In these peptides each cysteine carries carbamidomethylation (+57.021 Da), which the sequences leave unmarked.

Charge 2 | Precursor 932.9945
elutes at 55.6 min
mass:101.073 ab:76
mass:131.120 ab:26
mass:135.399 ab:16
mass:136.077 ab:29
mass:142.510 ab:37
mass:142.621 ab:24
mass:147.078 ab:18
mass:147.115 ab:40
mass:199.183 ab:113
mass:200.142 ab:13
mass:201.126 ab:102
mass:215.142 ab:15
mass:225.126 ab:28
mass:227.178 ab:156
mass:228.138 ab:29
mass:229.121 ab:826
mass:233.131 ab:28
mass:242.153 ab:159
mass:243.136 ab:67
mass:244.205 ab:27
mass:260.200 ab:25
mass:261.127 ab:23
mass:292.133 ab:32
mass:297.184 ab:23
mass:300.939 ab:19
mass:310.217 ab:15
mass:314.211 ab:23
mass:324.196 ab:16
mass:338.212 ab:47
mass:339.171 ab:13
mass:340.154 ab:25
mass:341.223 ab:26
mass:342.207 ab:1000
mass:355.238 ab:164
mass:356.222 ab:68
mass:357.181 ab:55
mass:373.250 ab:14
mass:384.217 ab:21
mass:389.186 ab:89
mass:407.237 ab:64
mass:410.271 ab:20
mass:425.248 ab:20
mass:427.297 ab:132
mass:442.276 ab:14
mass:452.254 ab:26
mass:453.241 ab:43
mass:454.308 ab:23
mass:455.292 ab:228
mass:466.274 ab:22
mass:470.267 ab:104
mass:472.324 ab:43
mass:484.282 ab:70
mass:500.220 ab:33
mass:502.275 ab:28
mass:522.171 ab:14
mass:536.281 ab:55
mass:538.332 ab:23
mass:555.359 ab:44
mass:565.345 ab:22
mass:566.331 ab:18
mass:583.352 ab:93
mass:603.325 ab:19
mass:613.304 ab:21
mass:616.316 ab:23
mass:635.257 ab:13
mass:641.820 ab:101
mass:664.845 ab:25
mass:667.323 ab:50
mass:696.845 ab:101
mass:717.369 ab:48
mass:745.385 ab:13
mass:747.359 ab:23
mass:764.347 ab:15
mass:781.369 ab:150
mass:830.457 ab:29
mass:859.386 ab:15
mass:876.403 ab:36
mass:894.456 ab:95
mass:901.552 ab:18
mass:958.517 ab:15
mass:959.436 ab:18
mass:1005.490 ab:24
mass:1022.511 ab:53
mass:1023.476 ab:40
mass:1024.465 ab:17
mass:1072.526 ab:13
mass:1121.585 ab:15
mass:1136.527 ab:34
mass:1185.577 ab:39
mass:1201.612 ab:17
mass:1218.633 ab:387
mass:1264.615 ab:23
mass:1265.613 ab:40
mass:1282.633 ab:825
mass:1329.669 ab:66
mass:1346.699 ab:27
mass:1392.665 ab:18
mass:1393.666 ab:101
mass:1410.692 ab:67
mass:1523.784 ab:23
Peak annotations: y1 +K 147.115; y2 +I 260.200; y3 +M[+15.9949] 407.237; y4 +E 536.281; y5 +M 667.323; y6 +N 781.369; y7 +I 894.456; y8 +Q 1022.511; y9 +Y 1185.577; y10 +P 1282.633; y10++ 641.820; y11 +Q 1410.692; y12 +L 1523.784; b2 +VE 229.121; b3 +L 342.207; b4 +L 455.292; b5 +Q 583.352; y5-CH4SO 603.325; y6-CH4SO 717.369; y6-NH3 764.347; y7-CH4SO 830.457; y8-CH4SO 958.517; y8-NH3 1005.490; y9-CH4SO 1121.585; y10-CH4SO 1218.633; y10-H2O 1264.615; y10-NH3 1265.613; y11-CH4SO 1346.699; y11-NH3 1393.666; y11-H2O++ 696.845; b3-H2O 324.196; b5-H2O 565.345; b5-NH3 566.331; a2 201.126; a3 314.211; a4 427.297; a5 555.359; int(LL-CO) 199.183; int(IN-CO) 200.142; int(EL-CO) 215.142; int(EL-H2O) 225.126; int(LL) 227.178; int(IN) 228.138; int(PY-CO) 233.131; int(LQ) 242.153; int(EL) 243.136; int(PY) 261.127; int(YQ) 292.133; int(ELL-H2O) 338.212; int(LLQ) 355.238; int(ELL) 356.222; int(QPY) 389.186; int(ELLQ) 484.282; int(LQPY) 502.275; int(NMEM[+15.9949]) 522.171; int(PYQIN) 616.316; int(PYQINM) 747.359; Q immonium 101.073; Y immonium 136.077
Rank 1: VELLQPYQINMEM[+15.9949]IK (99%)
Precursor mass error: +14.5 ppm
Backbone bonds with an ion: 13 of 14
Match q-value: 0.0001
Protein's organism: Carnobacterium maltaromaticum
Measured neutral mass: 1863.974 Da
Residues whose order the peaks leave open: V1-E2

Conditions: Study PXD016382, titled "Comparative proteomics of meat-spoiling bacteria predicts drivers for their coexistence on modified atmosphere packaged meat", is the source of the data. Recorded for this sample: material: bacterial cells; medium: meat simulation medium; time: exponential growth phase. Proteolysis was carried out with trypsin. Setup: Q Exactive HF-X, HCD.